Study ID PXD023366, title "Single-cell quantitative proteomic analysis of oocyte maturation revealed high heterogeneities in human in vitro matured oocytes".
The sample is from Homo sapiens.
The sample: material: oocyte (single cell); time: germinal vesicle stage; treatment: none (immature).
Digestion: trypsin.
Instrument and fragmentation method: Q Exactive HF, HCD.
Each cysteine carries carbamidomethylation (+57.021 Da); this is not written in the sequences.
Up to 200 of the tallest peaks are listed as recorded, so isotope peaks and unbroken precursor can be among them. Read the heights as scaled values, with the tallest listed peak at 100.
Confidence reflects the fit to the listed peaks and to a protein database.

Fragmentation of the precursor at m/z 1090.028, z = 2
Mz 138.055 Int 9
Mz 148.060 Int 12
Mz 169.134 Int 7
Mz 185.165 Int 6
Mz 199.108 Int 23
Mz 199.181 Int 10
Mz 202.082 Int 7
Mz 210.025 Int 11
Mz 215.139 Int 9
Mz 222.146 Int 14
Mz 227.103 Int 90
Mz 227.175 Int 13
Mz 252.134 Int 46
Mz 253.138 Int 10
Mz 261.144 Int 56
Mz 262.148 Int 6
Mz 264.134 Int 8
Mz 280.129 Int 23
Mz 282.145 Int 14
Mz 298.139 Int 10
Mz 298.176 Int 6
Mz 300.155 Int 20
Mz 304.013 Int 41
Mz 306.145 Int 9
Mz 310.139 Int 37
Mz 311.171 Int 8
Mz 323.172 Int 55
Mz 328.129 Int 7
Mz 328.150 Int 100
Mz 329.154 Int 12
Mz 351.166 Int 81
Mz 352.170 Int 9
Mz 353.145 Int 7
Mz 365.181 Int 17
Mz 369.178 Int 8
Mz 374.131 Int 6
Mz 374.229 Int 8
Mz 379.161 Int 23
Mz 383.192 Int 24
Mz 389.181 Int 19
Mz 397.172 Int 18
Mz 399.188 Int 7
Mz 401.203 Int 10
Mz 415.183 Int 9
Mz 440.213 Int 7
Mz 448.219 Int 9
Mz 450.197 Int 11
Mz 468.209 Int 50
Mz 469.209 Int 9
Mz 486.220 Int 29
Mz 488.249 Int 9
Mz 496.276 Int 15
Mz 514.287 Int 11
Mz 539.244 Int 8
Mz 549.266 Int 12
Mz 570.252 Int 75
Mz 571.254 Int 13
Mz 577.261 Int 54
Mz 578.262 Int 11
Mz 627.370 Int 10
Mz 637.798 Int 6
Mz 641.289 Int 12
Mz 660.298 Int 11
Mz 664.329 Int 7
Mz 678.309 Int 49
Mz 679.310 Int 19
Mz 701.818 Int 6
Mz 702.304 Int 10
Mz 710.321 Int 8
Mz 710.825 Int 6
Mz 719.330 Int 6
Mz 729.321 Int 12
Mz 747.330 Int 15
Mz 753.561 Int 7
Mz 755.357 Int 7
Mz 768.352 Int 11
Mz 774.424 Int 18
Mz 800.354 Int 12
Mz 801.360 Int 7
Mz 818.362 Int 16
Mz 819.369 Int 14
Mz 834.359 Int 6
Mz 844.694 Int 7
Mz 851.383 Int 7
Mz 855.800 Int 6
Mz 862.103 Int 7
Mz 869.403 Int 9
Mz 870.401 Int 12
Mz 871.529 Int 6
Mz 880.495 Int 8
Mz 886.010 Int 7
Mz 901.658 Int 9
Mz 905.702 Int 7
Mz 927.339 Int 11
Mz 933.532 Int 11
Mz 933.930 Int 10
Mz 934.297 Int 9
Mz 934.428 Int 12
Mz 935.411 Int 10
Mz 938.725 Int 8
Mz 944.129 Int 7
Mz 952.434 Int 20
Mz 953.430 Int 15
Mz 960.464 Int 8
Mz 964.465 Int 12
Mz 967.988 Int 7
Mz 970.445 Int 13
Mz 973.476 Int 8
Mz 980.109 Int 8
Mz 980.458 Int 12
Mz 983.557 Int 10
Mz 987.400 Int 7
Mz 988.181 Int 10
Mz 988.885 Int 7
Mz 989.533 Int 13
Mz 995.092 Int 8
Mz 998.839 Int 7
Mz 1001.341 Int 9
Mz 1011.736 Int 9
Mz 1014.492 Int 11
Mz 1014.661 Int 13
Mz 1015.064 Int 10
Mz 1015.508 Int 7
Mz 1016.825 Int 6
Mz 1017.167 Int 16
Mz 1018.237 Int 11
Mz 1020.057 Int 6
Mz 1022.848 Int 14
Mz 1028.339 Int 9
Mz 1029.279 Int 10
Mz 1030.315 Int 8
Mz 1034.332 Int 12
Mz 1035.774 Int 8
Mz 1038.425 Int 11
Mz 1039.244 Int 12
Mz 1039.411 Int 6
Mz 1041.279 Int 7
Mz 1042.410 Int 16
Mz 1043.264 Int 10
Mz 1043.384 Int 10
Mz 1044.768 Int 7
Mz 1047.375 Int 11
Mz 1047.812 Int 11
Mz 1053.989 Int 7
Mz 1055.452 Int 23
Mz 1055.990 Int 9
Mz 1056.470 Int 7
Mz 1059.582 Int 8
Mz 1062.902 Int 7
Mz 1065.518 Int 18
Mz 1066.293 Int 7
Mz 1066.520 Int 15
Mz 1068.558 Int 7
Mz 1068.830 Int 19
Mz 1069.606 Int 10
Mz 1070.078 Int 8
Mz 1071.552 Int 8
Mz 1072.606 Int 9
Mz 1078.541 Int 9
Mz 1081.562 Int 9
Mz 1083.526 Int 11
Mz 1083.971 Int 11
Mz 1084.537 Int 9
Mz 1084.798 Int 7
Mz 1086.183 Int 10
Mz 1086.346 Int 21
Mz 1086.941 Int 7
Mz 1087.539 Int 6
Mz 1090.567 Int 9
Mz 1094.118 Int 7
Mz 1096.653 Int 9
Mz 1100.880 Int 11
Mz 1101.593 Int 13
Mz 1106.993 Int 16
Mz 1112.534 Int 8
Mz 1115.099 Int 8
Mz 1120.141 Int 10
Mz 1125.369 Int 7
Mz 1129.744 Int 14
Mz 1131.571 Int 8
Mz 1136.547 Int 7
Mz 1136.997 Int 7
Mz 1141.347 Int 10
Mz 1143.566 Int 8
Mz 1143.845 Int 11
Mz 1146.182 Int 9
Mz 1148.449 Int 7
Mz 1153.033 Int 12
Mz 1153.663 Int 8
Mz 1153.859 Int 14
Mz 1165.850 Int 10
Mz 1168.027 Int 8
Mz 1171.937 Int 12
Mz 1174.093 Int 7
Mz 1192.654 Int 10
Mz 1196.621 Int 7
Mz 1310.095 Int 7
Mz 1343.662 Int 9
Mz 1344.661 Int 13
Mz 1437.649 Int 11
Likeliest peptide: [-17.0265]-QPAAPETSAPVNSGDPTTTILE, probability 90%
PTMs: cyclisation to pyroglutamate on the N-terminus; Elemental formula: C93H147N23O37; Theoretical neutral mass: 2178.0328 Da; Matched intensity: 35%; Cleavages seen: 10 of 21; Taxon: Homo sapiens; Neutral mass: 2178.041 Da
Explained peaks: 148.060 (y1) | 261.144 (y2) | 374.229 (y3) | 774.424 (y7) | 1343.662 (y13) | 280.129 (b3) | 351.166 (b4) | 448.219 (b5) | 577.261 (b6) | 678.309 (b7) | 660.298 (b7-H2O) | 747.330 (b8-H2O) | 818.362 (b9-H2O) | 1014.492 (b11-H2O) | 252.134 (a3) | 323.172 (a4) | 549.266 (a6) | 282.145 (internal PTT-H2O) | 298.139 (internal APE) | 300.155 (internal PTT) | 310.139 (internal PET-H2O) | 311.171 (internal PVN) | 328.150 (internal PET) | 369.178 (internal AAPE) | 374.131 (internal NSGD) | 399.188 (internal APET) | 401.203 (internal PTTT) | 415.183 (internal PETS) | 486.220 (internal PETSA) | 514.287 (internal PTTTI) | 570.252 (internal PVNSGD) | 627.370 (internal PTTTIL) | 253.138 (a3 isotope) | 262.148 (y2 isotope) | 329.154 (internal PET isotope) | 352.170 (b4 isotope) | 571.254 (internal PVNSGD isotope) | 578.262 (b6 isotope) | 679.310 (b7 isotope) | 819.369 (b9-H2O isotope) | 1344.661 (y13 isotope)